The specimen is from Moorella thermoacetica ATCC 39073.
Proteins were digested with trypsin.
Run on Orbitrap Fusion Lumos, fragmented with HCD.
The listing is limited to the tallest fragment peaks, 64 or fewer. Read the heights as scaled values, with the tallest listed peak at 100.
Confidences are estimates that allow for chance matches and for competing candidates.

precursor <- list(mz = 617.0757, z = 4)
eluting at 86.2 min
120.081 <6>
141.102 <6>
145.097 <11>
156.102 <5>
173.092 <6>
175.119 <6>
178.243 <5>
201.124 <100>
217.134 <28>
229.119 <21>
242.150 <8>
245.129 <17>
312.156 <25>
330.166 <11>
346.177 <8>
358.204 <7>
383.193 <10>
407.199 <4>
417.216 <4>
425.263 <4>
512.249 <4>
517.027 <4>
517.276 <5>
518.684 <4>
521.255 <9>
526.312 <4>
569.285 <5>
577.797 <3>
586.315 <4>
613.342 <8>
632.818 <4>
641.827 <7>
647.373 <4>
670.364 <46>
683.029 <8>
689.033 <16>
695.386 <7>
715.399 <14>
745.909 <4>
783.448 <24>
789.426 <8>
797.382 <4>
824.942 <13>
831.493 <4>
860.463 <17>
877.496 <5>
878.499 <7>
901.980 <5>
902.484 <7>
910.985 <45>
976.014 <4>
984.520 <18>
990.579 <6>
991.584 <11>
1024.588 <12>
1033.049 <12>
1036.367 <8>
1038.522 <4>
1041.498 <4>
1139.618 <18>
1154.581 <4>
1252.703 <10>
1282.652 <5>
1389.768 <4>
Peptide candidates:
  DITAPFTAASTHLDLQIGSTHIR [0.99]
Formula: C108H173N31O35
Error: +1.1 ppm
Cleavages seen: 19 of 22
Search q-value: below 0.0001
Source protein: Hydroxyneurosporene synthase (CrtC) (Moth_1148, Q2RJC7)
Residues: 79-101
Taxon: Moorella thermoacetica
Stretches of unproven order: D1-I2, L15-Q16, H21-I22
Marked peaks: a2 at 201.124, y6 at 670.364, y17++ at 910.985, internal-PF-CO at 217.134, b3-H2O at 312.156, y7 at 783.448, b2 at 229.119, y18++ at 984.520, y10 at 1139.618, internal-PF at 245.129, y16++ at 860.463, y19+++ at 689.033, y15++ at 824.942, y19++ at 1033.049, y9 at 1024.588, internal-TA-CO at 145.097, b3 at 330.166, b4-H2O at 383.193, y11 at 1252.703, internal-LQ at 242.150, y14++ at 789.426, internal-PFT at 346.177, y5 at 613.342, y17-H2O++ isotope at 902.484, y12++ at 695.386, immonium F at 120.081, internal-TA at 173.092, y1 at 175.119, y17-H2O++ at 901.980, y3 at 425.263, internal-TAPF at 417.216, y13++ at 745.909, y4 at 526.312, y18-NH3++ at 976.014, y12 at 1389.768